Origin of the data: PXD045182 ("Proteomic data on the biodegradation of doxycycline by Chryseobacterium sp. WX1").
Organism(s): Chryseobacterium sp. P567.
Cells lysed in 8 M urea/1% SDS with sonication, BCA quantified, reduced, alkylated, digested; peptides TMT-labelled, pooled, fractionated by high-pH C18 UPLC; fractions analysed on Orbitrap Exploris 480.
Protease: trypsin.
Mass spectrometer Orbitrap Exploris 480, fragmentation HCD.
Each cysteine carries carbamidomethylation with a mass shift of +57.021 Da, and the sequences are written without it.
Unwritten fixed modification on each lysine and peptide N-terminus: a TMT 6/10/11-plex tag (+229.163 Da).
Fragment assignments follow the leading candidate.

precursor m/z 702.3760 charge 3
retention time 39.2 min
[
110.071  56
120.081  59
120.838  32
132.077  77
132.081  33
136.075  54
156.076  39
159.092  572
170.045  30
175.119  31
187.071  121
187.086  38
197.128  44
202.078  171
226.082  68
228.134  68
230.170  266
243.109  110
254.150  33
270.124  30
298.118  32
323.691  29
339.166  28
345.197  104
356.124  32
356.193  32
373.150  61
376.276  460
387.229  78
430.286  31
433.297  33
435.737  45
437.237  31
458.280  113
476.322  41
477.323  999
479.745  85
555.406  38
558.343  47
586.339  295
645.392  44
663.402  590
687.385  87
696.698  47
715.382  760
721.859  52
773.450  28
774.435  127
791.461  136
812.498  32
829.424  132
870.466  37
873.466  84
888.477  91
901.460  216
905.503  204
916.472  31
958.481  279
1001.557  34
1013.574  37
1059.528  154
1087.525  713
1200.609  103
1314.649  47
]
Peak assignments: 376.276 y1, 477.323 y2, 663.402 y3, 791.461 y4, 905.503 y5, 345.197 b1, 458.280 b2, 586.339 b3, 715.382 b4, 901.460 b5, 958.481 b6, 1087.525 b7, 1200.609 b8, 1314.649 b9, 645.392 y3-18, 323.691 y3-17(2+), 773.450 y4-18, 774.435 y4-17, 387.229 y4-18(2+), 888.477 y5-17, 1001.557 y6-17, 430.286 a2, 558.343 a3, 687.385 a4, 873.466 a5, 1059.528 a7, 696.698 precursor-17(3+), 187.071 int GE, 228.134 int IN, 243.109 int NQ, 356.193 int INQ, 373.150 int EWG, 159.092 W immonium, 230.170 cleaved tag
Rank 1: DLQEWGEINQWTK
Match probability: 0.99
PTMs: only the fixed ones
Calculated mass: 2104.0995 Da
Bond coverage: 12 of 12
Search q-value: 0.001
Stretches of unproven order: none